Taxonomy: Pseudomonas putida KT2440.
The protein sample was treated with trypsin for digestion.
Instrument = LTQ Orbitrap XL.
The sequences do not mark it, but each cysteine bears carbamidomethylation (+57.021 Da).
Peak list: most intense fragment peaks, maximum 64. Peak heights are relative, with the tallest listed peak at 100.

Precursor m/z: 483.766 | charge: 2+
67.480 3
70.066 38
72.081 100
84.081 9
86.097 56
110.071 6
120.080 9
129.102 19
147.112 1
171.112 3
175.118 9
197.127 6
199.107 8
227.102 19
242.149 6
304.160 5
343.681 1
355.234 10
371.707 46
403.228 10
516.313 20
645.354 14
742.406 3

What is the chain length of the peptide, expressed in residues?
8 amino acid residues.

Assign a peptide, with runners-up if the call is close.
(-17.03)-QLPELVER
How sure: very strong

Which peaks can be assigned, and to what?
Imm-P	70.066
Imm-V	72.081
Imm-L/I	86.097
y1	175.118
a2	197.127
internal-PE-CO	199.107
internal-PE	227.102
y2	304.160
y6^2	371.707
y3	403.228
y4	516.313
y5	645.354
y6	742.406

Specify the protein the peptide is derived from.
DNA gyrase subunit B (gyrB, P13364), residues 519 to 526.

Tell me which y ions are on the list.
y1, y2, y3, y4, y5 and y6.

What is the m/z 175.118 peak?
You are looking at y1 at m/z 175.118, which corresponds to the last residue (R), charge 1+.

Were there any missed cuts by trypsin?
There are none.